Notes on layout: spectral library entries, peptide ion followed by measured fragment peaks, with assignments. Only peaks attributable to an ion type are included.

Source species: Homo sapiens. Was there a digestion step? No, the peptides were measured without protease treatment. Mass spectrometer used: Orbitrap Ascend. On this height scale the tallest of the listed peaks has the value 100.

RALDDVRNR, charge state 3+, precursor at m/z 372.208
157.108/4 = y1-18
175.119/16 = y1
211.120/5 = b2-17
228.146/4 = b2
272.137/5 = y2-17
289.162/10 = y2
330.183/12 = y5(2+)
341.230/5 = b3
428.237/20 = y3-17
439.232/11 = b4-17
456.255/32 = b4
527.304/30 = y4-17
554.258/12 = b5-17
571.284/100 = b5
958.507/13 = y8
1114.608/44 = precursor
Confidence in the match: very strong, 99%

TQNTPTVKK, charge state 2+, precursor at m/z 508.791
129.102/31 = y1-18
130.086/12 = y1-17
147.113/11 = y1
212.104/5 = b2-18
213.087/3 = b2-17
230.113/31 = b2
275.208/11 = y2
344.157/4 = b3
426.271/3 = int(PTVK)
445.209/3 = b4
449.262/4 = y8-18(2+)
449.756/8 = y8-17(2+)
458.264/4 = y8(2+)
572.378/35 = y5
673.423/11 = y6
769.455/6 = y7-18
770.442/7 = y7-17
787.467/100 = y7
898.499/4 = y8-17
Confidence in the match: very strong, 99%

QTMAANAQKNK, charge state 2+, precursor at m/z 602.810
129.103/9 = y1-18
147.113/3 = y1
202.119/5 = a2
212.104/6 = b2-18
230.114/4 = b2
261.156/5 = y2
343.142/3 = b3-18
344.128/8 = b3-17
389.249/4 = y3
414.178/4 = b4-18
415.164/5 = b4-17
422.735/3 = y8(2+)
488.258/6 = y9(2+)
517.310/5 = y4
520.750/4 = b10-18(2+)
521.247/7 = b10-17(2+)
594.297/48 = precursor-17(2+)
671.284/4 = b7-17
702.389/19 = y6
773.427/13 = y7
798.361/4 = b8-18
844.466/23 = y8
975.505/18 = y9
1041.476/4 = b10-17
1204.614/100 = precursor
Confidence in the match: very strong, 99%

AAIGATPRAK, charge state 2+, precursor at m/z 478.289
115.087/4 = a2
129.102/14 = y1-18
130.086/8 = y1-17
143.082/3 = b2
147.113/11 = y1
171.113/3 = int(IG)
200.140/2 = y2-18
218.150/5 = y2
242.150/3 = int(AIG)
341.704/2 = y7-18(2+)
361.204/3 = b8-17(2+)
469.778/18 = precursor-17(2+)
471.304/12 = y4
572.357/11 = y5
643.389/13 = y6
682.398/4 = y7-18
683.390/2 = y7-17
700.411/100 = y7
795.486/7 = y8-18
813.494/59 = y8
884.531/8 = y9
Confidence in the match: very strong, 99%

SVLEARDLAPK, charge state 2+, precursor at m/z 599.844
129.103/5 = y1-18
130.087/2 = y1-17
147.113/2 = y1
159.113/7 = a2
187.108/1 = b2
226.155/4 = y2-18
244.166/13 = y2
315.203/1 = y3
428.289/2 = y4
506.794/2 = y9(2+)
771.397/8 = b7
884.496/3 = b8
899.500/3 = y8
927.530/3 = a9
955.522/29 = b9
1012.589/4 = y9
1198.688/100 = precursor
Confidence in the match: very strong, 99%